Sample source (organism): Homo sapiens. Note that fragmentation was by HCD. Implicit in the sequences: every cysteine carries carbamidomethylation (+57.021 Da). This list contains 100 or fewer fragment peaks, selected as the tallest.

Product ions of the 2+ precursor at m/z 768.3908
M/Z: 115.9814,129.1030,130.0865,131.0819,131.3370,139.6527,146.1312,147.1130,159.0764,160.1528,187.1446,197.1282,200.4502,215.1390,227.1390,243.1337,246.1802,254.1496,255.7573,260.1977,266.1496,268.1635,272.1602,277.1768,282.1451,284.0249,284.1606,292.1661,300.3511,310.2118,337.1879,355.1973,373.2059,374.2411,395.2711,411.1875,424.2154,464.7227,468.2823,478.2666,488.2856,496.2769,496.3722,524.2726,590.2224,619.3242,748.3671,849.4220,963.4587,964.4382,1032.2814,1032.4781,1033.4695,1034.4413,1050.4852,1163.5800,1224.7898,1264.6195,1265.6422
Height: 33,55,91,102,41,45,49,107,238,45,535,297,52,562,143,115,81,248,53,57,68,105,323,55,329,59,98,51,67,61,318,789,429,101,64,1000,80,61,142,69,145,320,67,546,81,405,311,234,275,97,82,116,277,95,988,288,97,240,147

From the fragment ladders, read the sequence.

The neutral mass calculated from the precursor m/z 768.3908 and charge 2+ is 1534.767 Da.

y ladder, read from the C-terminal end, beginning with water plus a proton (19.018):
y1 147.1130: +128.0952 = K
y2 260.1977: +113.0847 = L/I
y3 374.2411: +114.0434 = N
y4 488.2856: +114.0445 = N
y5 619.3242: +131.0386 = M
y6 748.3671: +129.0429 = E
y7 849.4220: +101.0549 = T
y8 963.4587: +114.0367 = N
y9 1050.4852: +87.0265 = S
y10 1163.5800: +113.0948 = L/I
y11 1264.6195: +101.0395 = T
Delta (MH+ - last y): 271.15 = unidentified residues

b series (read from the N-terminus; start 1.007, a proton):
b2 159.0764: +158.0691 = a gap that may be A + S, or G + T (this step gives no order)
b3 272.1602: +113.0838 = L/I
b4 373.2059: +101.0457 = T

What the steps support is <158.0691>LTLSNTEMNNLK; they leave the rest open. I and L are not distinguished.

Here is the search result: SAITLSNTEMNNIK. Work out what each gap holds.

- SA: calculated 158.069, observed 158.0691
Total: 1534.766 Da calculated, 1534.767 Da from the precursor.

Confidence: 0.99
Marked peaks:
ion	m/z
y1-H2O	129.1030
y1-NH3	130.0865
a2	131.0819
y1	147.1130
b2	159.0764
internal IT-CO	187.1446
internal IT-H2O	197.1282
internal IT	215.1390
b3-H2O	254.1496
y2	260.1977
b3	272.1602
b4-H2O	355.1973
b4	373.2059
y3	374.2411
b5-H2O	468.2823
y4	488.2856
y5	619.3242
y6	748.3671
y7	849.4220
y8	963.4587
y9-H2O	1032.4781
y9-NH3	1033.4695
y9	1050.4852
y10	1163.5800
y11	1264.6195